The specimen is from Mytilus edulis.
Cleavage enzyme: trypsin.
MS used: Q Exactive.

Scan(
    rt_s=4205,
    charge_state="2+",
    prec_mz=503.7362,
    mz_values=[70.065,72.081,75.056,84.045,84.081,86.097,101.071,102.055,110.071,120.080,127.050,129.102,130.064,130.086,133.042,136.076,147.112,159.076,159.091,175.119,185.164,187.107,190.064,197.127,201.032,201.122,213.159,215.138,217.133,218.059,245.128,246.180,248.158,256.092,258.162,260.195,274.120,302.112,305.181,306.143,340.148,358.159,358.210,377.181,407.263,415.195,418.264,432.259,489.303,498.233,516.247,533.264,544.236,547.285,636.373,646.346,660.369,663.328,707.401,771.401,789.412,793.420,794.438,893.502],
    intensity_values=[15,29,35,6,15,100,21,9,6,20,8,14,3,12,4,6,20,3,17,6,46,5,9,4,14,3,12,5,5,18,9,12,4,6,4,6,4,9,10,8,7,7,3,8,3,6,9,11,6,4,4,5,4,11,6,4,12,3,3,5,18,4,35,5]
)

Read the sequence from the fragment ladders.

The precursor, m/z 503.7362 with charge state 2+, has neutral mass 1005.458 Da.

Start at 19.018 (water plus a proton) and follow the y series from the C-terminus:
y1 147.112: +128.094 = K
y2 246.180: +99.068 = V
y3 432.259: +186.079 = W
y4 547.285: +115.026 = D
y5 660.369: +113.084 = L/I
y6 789.412: +129.043 = E
Mass difference, last y ion to MH+: 217.05 = perhaps C(+57.02) + G (order unknown)

Putting the steps together: [gap 217.05]ELDWVK. This is not a full sequence. Mass does not tell L from I, so L stands for either.

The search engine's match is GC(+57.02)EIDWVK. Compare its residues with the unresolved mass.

GC(+57.02) weighs 217.052, for the gap of 217.05.
The whole peptide comes to 1005.459 Da, against 1005.458 measured.

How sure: 0.99
Ions assigned: 147.112: y1; 246.180: y2; 432.259: y3; 547.285: y4; 660.369: y5; 789.412: y6; 218.059: b2; 129.102: y1-H2O; 130.086: y1-NH3; 771.401: y6-H2O; 190.064: a2; 340.148: EID-H2O internal; 358.159: EID internal; 415.195: IDW internal; 544.236: EIDW internal; 72.081: imm. V; 84.045: imm. E-H2O; 84.081: imm. K-NH3; 86.097: imm. L/I; 102.055: imm. E; 133.042: imm. C(cam); 159.091: imm. W